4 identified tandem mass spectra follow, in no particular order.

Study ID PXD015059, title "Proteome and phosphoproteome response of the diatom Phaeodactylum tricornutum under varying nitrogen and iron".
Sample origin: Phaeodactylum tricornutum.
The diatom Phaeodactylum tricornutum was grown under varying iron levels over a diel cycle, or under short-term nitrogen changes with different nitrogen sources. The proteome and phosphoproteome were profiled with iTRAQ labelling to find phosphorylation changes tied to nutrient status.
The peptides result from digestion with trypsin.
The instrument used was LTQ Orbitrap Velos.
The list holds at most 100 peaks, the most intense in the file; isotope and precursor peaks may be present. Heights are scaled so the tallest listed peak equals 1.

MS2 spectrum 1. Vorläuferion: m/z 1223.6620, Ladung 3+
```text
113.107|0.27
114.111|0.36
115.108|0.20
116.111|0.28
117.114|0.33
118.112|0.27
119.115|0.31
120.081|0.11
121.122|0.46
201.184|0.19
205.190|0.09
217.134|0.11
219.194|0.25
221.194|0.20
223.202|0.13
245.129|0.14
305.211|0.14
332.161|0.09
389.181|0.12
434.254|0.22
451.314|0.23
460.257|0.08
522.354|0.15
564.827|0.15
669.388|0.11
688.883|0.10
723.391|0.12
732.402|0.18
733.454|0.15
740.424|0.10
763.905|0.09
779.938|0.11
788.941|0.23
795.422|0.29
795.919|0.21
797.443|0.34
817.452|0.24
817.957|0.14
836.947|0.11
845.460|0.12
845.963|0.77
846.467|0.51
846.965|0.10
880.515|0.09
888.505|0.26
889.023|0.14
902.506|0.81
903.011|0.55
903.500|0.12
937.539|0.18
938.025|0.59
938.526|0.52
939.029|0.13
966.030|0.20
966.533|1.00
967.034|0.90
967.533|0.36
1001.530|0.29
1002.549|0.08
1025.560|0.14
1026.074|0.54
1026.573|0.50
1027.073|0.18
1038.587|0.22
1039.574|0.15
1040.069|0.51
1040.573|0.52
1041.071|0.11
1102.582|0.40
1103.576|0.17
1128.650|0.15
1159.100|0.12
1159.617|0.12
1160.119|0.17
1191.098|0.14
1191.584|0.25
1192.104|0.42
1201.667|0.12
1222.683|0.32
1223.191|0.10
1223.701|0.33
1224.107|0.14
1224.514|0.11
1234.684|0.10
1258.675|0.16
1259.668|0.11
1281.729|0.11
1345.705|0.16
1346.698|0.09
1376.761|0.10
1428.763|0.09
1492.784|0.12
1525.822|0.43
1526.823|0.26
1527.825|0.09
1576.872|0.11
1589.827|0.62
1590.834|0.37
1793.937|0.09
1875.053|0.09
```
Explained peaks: 113.107 [tag reporter] | 114.111 [tag reporter] | 115.108 [tag reporter] | 116.111 [tag reporter] | 117.114 [tag reporter] | 118.112 [tag reporter] | 119.115 [tag reporter] | 121.122 [tag reporter] | 217.134 [int(FP-28)] | 245.129 [int(FP)] | 305.211 [cleaved tag] | 332.161 [int(PFS)] | 389.181 [int(PFSG)] | 434.254 [b1] | 451.314 [y1] | 522.354 [y2] | 564.827 [b4^2+] | 669.388 [y3] | 688.883 [b6^2+] | 723.391 [y4-17] | 732.402 [b7^2+] | 740.424 [y4] | 779.938 [b8-18^2+] | 788.941 [b8^2+] | 795.422 [y13^2+] | 795.919 [y13^2+ M+1] | 797.443 [y5] | 817.452 [b9^2+] | 817.957 [b9^2+ M+1] | 836.947 [b10-18^2+] | 845.963 [b10^2+] | 846.467 [b10^2+ M+1] | 846.965 [b10^2+ M+2] | 880.515 [y6-64] | 902.506 [b11^2+] | 903.011 [b11^2+ M+1] | 937.539 [y7-64] | 938.025 [b12^2+] | 938.526 [b12^2+ M+1] | 939.029 [b12^2+ M+2] | 966.533 [b13^2+] | 967.034 [b13^2+ M+1] | 967.533 [b13^2+ M+2] | 1001.530 [y7] | 1038.587 [y8-64] | 1040.069 [b14^2+] | 1040.573 [b14^2+ M+1] | 1041.071 [b14^2+ M+2] | 1102.582 [y8] | 1103.576 [y8 M+1] | 1128.650 [b4] | 1201.667 [y9] | 1258.675 [y10] | 1259.668 [y10 M+1] | 1345.705 [y11] | 1346.698 [y11 M+1] | 1376.761 [b6] | 1492.784 [y12] | 1525.822 [y13-64] | 1526.823 [y13-64 M+1] | 1527.825 [y13-64 M+2] | 1576.872 [b8] | 1589.827 [y13] | 1590.834 [y13 M+1] | 1875.053 [b12]
Match: [iTRAQ8plex]-EFK[iTRAQ8plex]DTFSLGGLAGFPFSGVTGFGAM[Oxidation]AK[iTRAQ8plex] with an M+1 precursor [0.99]
Modifications: an iTRAQ 8-plex tag on the N-terminus, an iTRAQ 8-plex tag on K3, oxidation on M25 and an iTRAQ 8-plex tag on K27
Chemical formula: C149[13C]21H259N38[15N]3O46S
Source protein: Limiting CO2-inducible protein B/C beta carbonyic anhydrase domain-containing protein (pt43233, A0A173LZ50)
Stretches of unproven order: F2-D4, T5-F6, G21-F22

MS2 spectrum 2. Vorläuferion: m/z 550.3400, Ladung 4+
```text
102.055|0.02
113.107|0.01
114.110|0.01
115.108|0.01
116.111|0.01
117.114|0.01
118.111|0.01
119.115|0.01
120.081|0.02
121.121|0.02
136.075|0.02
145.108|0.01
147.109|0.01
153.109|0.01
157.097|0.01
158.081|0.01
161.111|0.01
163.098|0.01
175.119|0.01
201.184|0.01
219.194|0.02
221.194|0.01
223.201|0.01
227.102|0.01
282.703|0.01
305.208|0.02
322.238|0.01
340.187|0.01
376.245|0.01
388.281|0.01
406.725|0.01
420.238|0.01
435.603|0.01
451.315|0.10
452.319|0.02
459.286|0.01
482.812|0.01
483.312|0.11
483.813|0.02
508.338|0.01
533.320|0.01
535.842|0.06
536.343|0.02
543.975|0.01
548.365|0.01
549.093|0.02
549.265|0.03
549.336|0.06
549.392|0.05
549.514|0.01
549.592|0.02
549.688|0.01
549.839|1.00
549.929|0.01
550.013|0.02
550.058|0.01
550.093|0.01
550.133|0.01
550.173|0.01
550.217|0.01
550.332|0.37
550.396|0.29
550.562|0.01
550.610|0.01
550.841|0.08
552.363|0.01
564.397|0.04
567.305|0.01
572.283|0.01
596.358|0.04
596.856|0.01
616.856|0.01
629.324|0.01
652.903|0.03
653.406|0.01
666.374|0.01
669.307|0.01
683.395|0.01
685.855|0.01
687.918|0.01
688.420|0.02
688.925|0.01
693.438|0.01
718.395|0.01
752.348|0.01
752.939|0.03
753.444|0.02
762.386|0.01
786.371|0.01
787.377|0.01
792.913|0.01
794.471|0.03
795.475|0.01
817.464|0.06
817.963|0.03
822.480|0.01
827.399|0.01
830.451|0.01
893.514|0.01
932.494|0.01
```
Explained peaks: 102.055 [imm E] | 113.107 [tag reporter] | 114.110 [tag reporter] | 115.108 [tag reporter] | 116.111 [tag reporter] | 117.114 [tag reporter] | 118.111 [tag reporter] | 119.115 [tag reporter] | 121.121 [tag reporter] | 227.102 [int(PE)] | 282.703 [y2^2+] | 305.208 [cleaved tag] | 340.187 [int(PEL)] | 420.238 [b1] | 451.315 [y1] | 452.319 [y1 M+1] | 483.312 [b3^2+] | 483.813 [b3^2+ M+1] | 533.320 [b2] | 564.397 [y2] | 596.358 [b5^2+] | 596.856 [b5^2+ M+1] | 616.856 [y8^2+] | 652.903 [b6^2+] | 653.406 [b6^2+ M+1] | 669.307 [int(PELAEE)] | 688.420 [b7^2+] | 688.925 [b7^2+ M+1] | 693.438 [y3] | 752.939 [b8^2+] | 753.444 [b8^2+ M+1] | 817.464 [b9^2+] | 817.963 [b9^2+ M+1] | 822.480 [y4] | 893.514 [y5]
Match: [iTRAQ8plex]-DLK[iTRAQ8plex]PELAEELK[iTRAQ8plex] with an M+1 precursor [0.99]
Modifications: an iTRAQ 8-plex tag on the N-terminus, an iTRAQ 8-plex tag on K3 and an iTRAQ 8-plex tag on K11
Chemical formula: C78[13C]21H169N22[15N]3O29
Source protein: Large ribosomal subunit protein bL12 C-terminal domain-containing protein (PTTT1_LOCUS12262, A0A8J9SZ68)
Stretches of unproven order: P4-E5

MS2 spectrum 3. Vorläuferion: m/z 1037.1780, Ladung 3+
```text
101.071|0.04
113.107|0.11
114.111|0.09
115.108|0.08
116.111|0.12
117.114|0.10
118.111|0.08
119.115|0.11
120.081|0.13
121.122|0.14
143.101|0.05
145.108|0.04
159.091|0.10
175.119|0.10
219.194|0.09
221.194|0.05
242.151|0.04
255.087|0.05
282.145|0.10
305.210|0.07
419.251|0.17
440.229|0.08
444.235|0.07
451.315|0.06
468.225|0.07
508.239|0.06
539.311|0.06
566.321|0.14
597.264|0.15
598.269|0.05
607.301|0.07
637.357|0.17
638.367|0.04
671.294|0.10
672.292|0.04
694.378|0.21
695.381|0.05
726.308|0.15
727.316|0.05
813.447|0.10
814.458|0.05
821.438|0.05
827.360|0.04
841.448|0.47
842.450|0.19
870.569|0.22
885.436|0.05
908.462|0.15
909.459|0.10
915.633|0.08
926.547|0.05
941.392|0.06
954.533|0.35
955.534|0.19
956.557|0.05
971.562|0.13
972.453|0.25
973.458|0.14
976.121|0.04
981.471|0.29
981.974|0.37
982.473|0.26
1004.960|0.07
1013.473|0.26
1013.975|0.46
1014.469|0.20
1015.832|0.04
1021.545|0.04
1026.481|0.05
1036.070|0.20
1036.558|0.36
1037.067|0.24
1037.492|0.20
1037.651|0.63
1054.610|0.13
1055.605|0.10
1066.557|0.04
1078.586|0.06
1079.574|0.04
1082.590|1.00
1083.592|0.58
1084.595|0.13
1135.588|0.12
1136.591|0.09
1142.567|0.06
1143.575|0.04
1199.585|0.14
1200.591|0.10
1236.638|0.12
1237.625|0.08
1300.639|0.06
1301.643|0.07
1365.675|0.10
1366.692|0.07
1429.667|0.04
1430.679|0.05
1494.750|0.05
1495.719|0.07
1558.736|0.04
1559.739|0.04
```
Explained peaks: 101.071 [imm Q] | 113.107 [tag reporter] | 114.111 [tag reporter] | 115.108 [tag reporter] | 116.111 [tag reporter] | 117.114 [tag reporter] | 118.111 [tag reporter] | 119.115 [tag reporter] | 121.122 [tag reporter] | 159.091 [imm W] | 175.119 [y1] | 242.151 [int(LQ)] | 282.145 [int(PPS)] | 305.210 [cleaved tag] | 419.251 [b1] | 444.235 [y3-64] | 468.225 [int(PPSW)] | 508.239 [y3] | 566.321 [b2] | 597.264 [int(PPSWE)] | 598.269 [int(PPSWE) M+1] | 607.301 [y4-64] | 637.357 [b3] | 671.294 [y4] | 672.292 [y4 M+1] | 694.378 [b4] | 695.381 [b4 M+1] | 726.308 [int(PPSWEE)] | 727.316 [int(PPSWEE) M+1] | 841.448 [b5] | 842.450 [b5 M+1] | 885.436 [y6] | 908.462 [y7-64] | 909.459 [y7-64 M+1] | 954.533 [b6] | 955.534 [b6 M+1] | 972.453 [y7] | 973.458 [y7 M+1] | 981.471 [y17-64^2+] | 981.974 [y17-64^2+ M+1] | 982.473 [y17-64^2+ M+2] | 1004.960 [y17-17^2+] | 1013.473 [y17^2+] | 1013.975 [y17^2+ M+1] | 1014.469 [y17^2+ M+2] | 1021.545 [y8-64] | 1082.590 [b7] | 1083.592 [b7 M+1] | 1084.595 [b7 M+2] | 1135.588 [y10-64] | 1136.591 [y10-64 M+1] | 1142.567 [y9] | 1143.575 [y9 M+1] | 1199.585 [y10] | 1200.591 [y10 M+1] | 1236.638 [y11-64] | 1300.639 [y11] | 1301.643 [y11 M+1] | 1365.675 [y12-64] | 1429.667 [y12] | 1430.679 [y12 M+1] | 1558.736 [y13] | 1559.739 [y13 M+1]
Match: [iTRAQ8plex]-NFAGFLQPPSWEETGGISTLYWM[Oxidation]R with an M+2 precursor [0.98]
Modifications: an iTRAQ 8-plex tag on the N-terminus and oxidation on M23
Chemical formula: C137[13C]7H207N34[15N]O40S
Source protein: Protein fucoxanthin chl a/c protein (Lhcr11, B7GAS4)
Stretches of unproven order: P8-W11, G16-I17, T19-L20, W22-M23

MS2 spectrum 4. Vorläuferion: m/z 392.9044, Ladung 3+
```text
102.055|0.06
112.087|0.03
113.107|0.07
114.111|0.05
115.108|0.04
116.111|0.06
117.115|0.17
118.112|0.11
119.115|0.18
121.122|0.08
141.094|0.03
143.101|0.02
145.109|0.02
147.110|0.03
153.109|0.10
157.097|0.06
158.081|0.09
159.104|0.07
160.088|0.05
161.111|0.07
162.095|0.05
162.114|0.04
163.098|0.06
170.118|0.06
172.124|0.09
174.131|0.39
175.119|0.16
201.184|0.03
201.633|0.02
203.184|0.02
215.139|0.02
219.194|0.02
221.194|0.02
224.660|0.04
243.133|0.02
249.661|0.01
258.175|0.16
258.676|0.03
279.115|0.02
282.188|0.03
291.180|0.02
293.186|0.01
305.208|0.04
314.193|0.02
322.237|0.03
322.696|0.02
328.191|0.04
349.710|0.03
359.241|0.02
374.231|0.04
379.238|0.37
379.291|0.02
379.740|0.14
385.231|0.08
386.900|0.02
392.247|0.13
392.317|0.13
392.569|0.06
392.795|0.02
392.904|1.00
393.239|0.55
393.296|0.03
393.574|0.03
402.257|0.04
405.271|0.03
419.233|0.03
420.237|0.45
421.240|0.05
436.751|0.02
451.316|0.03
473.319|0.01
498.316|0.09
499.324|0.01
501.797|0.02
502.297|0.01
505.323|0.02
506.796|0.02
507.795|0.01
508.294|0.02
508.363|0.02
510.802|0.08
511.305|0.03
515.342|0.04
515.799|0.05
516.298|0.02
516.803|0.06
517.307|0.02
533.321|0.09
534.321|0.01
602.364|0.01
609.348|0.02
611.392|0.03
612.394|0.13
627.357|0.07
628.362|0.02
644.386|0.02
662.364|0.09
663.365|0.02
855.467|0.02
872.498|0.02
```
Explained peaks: 112.087 [imm R-17] | 113.107 [tag reporter] | 114.111 [tag reporter] | 115.108 [tag reporter] | 116.111 [tag reporter] | 117.115 [tag reporter] | 118.112 [tag reporter] | 119.115 [tag reporter] | 121.122 [tag reporter] | 175.119 [y1] | 201.633 [y3^2+] | 215.139 [int(IQ[Deamidated]-28)] | 243.133 [int(IQ[Deamidated])] | 249.661 [y4-17^2+] | 258.175 [y4^2+] | 258.676 [y4^2+ M+1] | 314.193 [y2-17] | 322.696 [y5^2+] | 379.238 [y6^2+] | 379.740 [y6^2+ M+1] | 385.231 [y3-17] | 386.900 [parent-18^3+] | 392.904 [parent^3+] | 393.239 [parent^3+ M+1] | 393.574 [parent^3+ M+2] | 402.257 [y3] | 420.237 [b1] | 421.240 [b1 M+1] | 498.316 [y4-17] | 499.324 [y4-17 M+1] | 501.797 [b6^2+] | 502.297 [b6^2+ M+1] | 505.323 [a2] | 515.342 [y4] | 533.321 [b2] | 534.321 [b2 M+1] | 627.357 [y5-17] | 628.362 [y5-17 M+1] | 644.386 [y5] | 662.364 [b3] | 663.365 [b3 M+1]
Match: [iTRAQ8plex]-DIQ[Deamidated]LARR [0.95]
Modifications: an iTRAQ 8-plex tag on the N-terminus and deamidation on Q3
Chemical formula: C43[13C]7H89N16[15N]O15
Stretches of unproven order: A5-R6